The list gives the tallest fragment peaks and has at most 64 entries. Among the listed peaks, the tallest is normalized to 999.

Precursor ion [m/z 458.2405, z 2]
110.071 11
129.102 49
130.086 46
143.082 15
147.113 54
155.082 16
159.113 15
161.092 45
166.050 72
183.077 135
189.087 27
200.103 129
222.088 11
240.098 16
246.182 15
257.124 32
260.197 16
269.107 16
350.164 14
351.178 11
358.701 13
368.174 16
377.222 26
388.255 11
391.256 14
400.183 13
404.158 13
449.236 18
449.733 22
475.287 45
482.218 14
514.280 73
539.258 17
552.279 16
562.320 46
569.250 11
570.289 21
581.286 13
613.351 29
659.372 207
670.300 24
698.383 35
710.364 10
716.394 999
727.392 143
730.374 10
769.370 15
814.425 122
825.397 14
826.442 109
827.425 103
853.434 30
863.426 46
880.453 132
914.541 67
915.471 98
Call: TSNVHMVK [secure]
Molecular formula: C38H66N12O12S | Calculated monoisotopic mass: 914.4644 Da | Error: +2.2 ppm | Bonds covered: 7 of 7 | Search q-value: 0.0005 | From protein: KN motif and ankyrin repeat domain-containing protein 2 (KANK2, Q63ZY3) | Position in protein: 396-403 | Taxon: Homo sapiens | Measured neutral mass: 914.466 Da | Order not shown by the fragments: none
Peak identities: 110.071 (imm(H)) | 129.102 (y1-H2O) | 130.086 (y1-NH3) | 147.113 (y1) | 161.092 (a2) | 189.087 (b2) | 246.182 (y2) | 351.178 (int NVH) | 368.174 (int VHM) | 377.222 (y3) | 449.236 (parent-H2O^2) | 482.218 (int NVHM) | 514.280 (y4) | 539.258 (b5) | 613.351 (y5) | 670.300 (b6) | 710.364 (y6-NH3) | 727.392 (y6) | 769.370 (b7) | 814.425 (y7) | 915.471 (parent)

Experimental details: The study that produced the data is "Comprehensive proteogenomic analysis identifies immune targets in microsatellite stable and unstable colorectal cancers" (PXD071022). Taxonomy: Homo sapiens. Recorded for this sample: material: primary tumor tissue (colon); clinical group: gastrointestinal stromal tumor; extract: HLA class I peptides (W6/32 immunoprecipitation). Proteolytic digestion was not part of the sample preparation. Acquisition was done on Orbitrap Ascend.